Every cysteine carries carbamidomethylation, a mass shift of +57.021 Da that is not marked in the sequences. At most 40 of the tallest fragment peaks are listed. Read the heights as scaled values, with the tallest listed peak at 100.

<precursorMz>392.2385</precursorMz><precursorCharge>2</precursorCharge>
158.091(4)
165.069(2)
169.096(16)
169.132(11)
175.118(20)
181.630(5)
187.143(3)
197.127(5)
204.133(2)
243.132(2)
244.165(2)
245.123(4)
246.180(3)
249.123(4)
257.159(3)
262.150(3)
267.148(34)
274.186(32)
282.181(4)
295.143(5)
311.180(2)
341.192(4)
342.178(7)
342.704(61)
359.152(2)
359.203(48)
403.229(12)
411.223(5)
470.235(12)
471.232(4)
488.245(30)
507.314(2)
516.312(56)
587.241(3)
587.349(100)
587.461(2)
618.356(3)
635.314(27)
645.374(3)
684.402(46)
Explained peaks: y5 (587.349), y6(2+) (342.704), y4 (516.312), y6 (684.402), y2 (274.186), y1 (175.118), int PA (169.096), y3 (403.229), a2 (169.132), b2 (197.127), int PALE (411.223), int PAL (282.181), y1-NH3 (158.091), y2-NH3 (257.159), int LE (243.132)
Suggested sequence: VPALEVR
ID confidence: near certain
PTMs: none
Chemical formula: C35H62N10O10
Calculated monoisotopic mass: 782.4650 Da
Precursor error: -3.3 ppm
Intensity explained: 63%
Protein match: Nucleus export protein BRR6 (BRR6, P53062)
Protein positions: 111-117
Protein's organism: Saccharomyces cerevisiae
Stretches of unproven order: none

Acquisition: Taxon: Saccharomyces cerevisiae. The sample: strain: BY4741; material: isolated vacuoles; genotype: vps35 deletion; time: stationary phase. Cleaved with trypsin. Instrument and fragmentation method: Orbitrap Eclipse, HCD.